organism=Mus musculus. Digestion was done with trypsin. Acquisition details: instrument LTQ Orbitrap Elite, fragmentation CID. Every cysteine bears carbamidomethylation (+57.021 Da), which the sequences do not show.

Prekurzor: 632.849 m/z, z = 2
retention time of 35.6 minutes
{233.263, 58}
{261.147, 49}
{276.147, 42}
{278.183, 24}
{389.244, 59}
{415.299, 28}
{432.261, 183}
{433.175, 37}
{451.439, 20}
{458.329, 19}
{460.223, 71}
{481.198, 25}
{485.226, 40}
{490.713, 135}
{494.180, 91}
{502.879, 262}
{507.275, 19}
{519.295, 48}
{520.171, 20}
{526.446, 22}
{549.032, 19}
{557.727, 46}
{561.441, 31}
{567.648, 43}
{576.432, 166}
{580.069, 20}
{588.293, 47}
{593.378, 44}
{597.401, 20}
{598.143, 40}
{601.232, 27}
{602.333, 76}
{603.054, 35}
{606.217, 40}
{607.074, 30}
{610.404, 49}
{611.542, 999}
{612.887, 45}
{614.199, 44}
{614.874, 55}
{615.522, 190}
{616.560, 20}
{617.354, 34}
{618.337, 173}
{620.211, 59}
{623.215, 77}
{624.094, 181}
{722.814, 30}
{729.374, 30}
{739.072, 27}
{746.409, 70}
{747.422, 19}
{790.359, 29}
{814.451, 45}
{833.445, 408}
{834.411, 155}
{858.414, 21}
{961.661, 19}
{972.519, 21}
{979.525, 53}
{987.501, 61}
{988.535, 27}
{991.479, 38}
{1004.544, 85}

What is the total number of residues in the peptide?
Length: 11 residues.

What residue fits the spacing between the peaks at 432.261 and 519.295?
The two peaks differ by 87.034; this matches serine (S), residue mass 87.032.

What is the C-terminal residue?
That is lysine (K).

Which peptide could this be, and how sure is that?
IFK(carb)SQGTALEK [good, 90%]

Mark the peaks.
389.244 y3, 432.261 b3, 519.295 b4, 618.337 y6, 729.374 y7-NH3, 746.409 y7, 747.422 y7 isotope, 833.445 y8, 972.519 b9-NH3, 987.501 y9-NH3, 1004.544 y9

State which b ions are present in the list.
b3 and b4.

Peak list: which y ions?
y3, y6, y7, y8 and y9.

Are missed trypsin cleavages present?
No missed cleavages.

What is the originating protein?
Malate dehydrogenase, cytoplasmic (Mdh1, P14152), residues 108 to 118.